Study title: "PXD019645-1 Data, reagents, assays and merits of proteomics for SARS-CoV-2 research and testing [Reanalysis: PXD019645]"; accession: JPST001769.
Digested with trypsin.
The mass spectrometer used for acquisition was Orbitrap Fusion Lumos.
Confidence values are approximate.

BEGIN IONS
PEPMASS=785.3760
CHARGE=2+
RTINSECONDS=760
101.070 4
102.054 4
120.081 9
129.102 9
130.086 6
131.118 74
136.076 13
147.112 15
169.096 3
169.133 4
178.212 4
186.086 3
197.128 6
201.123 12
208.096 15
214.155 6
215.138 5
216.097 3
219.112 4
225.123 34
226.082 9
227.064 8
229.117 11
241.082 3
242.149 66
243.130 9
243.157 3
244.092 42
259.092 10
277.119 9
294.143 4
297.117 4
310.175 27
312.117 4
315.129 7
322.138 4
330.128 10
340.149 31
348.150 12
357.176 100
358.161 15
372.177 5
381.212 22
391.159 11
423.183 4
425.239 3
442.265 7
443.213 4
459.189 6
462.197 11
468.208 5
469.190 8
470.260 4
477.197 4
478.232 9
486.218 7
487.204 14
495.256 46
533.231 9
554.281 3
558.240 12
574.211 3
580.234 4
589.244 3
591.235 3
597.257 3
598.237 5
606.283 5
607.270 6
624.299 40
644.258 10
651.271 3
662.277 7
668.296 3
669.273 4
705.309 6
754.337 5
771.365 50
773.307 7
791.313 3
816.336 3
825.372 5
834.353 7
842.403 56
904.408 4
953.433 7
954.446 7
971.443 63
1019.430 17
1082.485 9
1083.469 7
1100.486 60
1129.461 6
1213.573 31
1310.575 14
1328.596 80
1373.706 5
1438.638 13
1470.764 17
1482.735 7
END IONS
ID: LQDLEEAFENAYK - 99%
Modified residues: none; Precursor error: +1.0 ppm; Explained intensity: 75%; Backbone bonds with an ion: 11 of 12; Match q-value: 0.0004
Fragment matches: 147.112 is y1 +K, 310.175 is y2 +Y, 381.212 is y3 +A, 495.256 is y4 +N, 624.299 is y5 +E, 771.365 is y6 +F, 842.403 is y7 +A, 971.443 is y8 +E, 1100.486 is y9 +E, 1213.573 is y10 +L, 1328.596 is y11 +D, 242.149 is b2 +LQ, 357.176 is b3 +D, 470.260 is b4 +L, 129.102 is y1-H2O, 130.086 is y1-NH3, 478.232 is y4-NH3, 606.283 is y5-H2O, 607.270 is y5-NH3, 754.337 is y6-NH3, 825.372 is y7-NH3, 953.433 is y8-H2O, 1082.485 is y9-H2O, 1083.469 is y9-NH3, 1310.575 is y11-H2O, 1438.638 is y12-H2O, 225.123 is b2-NH3, 340.149 is b3-NH3, 214.155 is a2, 442.265 is a4, 186.086 is internal NA, 201.123 is internal DL-CO, 216.097 is internal QD-CO, 219.112 is internal AF, 229.117 is internal DL, 241.082 is internal EE-H2O, 244.092 is internal QD, 259.092 is internal EE, 277.119 is internal FE, 297.117 is internal ENA-H2O, 312.117 is internal EEA-H2O, 315.129 is internal ENA, 330.128 is internal EEA, 358.161 is internal DLE, 372.177 is internal LEE, 391.159 is internal FEN, 443.213 is internal LEEA, 462.197 is internal AFEN, 477.197 is internal EEAF, 486.218 is internal QDLE, 487.204 is internal DLEE, 101.070 is immonium Q, 102.054 is immonium E, 120.081 is immonium F, 136.076 is immonium Y